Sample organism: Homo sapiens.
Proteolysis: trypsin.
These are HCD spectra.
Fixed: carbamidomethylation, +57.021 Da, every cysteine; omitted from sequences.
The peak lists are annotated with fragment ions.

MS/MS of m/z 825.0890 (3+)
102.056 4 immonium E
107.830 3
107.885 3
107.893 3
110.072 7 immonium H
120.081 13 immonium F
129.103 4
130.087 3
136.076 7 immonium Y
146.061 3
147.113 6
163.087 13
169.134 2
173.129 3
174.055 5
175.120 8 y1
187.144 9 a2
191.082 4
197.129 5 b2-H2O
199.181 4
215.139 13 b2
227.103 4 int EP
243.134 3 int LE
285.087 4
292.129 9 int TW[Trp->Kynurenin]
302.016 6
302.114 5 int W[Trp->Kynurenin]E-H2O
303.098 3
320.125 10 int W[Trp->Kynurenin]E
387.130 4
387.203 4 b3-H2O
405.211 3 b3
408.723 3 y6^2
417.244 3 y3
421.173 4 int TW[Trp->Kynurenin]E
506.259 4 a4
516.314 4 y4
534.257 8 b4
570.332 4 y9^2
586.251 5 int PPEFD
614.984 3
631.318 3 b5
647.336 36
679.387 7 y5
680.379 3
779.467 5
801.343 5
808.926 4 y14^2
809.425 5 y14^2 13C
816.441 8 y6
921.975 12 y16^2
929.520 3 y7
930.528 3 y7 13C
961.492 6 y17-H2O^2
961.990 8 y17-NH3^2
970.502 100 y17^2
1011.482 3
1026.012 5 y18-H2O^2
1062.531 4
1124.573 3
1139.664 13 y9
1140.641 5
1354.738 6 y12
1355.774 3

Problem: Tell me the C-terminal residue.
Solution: Residue: arginine (R).

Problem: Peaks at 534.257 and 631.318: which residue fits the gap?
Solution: Taking the difference yields 97.061, in agreement with proline (P), residue mass 97.053.

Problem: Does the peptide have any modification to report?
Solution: Yes, this peptide carries oxidation to kynurenine on W3.

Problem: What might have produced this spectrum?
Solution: LTW[Trp->Kynurenin]EPPEFDGGTPILHYVLER, probability 0.90